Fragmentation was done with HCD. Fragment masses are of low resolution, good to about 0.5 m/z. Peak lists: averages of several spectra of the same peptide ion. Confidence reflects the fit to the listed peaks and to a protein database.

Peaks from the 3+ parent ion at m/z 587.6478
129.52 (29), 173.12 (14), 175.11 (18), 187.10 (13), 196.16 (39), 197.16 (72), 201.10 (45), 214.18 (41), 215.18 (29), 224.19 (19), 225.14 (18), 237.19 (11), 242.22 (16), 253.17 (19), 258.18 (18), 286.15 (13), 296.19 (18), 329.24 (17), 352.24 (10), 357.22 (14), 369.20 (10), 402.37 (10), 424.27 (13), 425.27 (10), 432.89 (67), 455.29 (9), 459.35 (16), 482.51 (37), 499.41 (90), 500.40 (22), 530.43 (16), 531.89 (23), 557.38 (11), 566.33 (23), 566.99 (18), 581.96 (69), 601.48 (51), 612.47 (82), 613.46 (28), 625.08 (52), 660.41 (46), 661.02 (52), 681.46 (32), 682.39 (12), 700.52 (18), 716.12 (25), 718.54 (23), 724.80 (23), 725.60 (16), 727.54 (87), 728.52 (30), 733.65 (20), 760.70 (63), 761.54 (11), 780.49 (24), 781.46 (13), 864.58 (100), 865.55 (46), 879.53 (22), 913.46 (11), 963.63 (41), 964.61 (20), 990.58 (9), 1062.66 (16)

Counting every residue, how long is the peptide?
Its length is 17 residues.

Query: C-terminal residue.
The residue is arginine (R).

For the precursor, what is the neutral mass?
The calculation (m/z − 1.00728) × 3 returns 1759.922 Da.

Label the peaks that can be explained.
175.11 y1+; 402.37 y4+; 499.41 y5+; 612.47 y6+; 727.54 y7+; 864.58 y8+; 432.89 y8++; 963.63 y9+; 482.51 y9++; 1062.66 y10+; 531.89 y10++; 625.08 y12++; 660.41 y13++; 760.70 y15++; 242.22 b2+; 716.12 y14-H2O++; 224.19 b2-H2O+; 681.46 b7-H2O+; 780.49 b8-H2O+; 879.53 b9-H2O+; 566.33 b11-H2O++; 214.18 a2+; 581.96 parent-H2O+++; 500.40 y5+ iso1; 613.46 y6+ iso1; 728.52 y7+ iso1; 781.46 b8-H2O+ iso1; 865.55 y8+ iso1; 964.61 y9+ iso1

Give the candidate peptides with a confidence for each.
{"QLAEAGEVVHDLPGGLR": "very strong"}

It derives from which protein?
Endo-1,3;1,4-beta-D-glucanase (Q9ZT66), residues 42 to 58.

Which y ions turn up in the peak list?
y1, y4, y5, y6, y7, y8, y9, y10, y12, y13 and y15.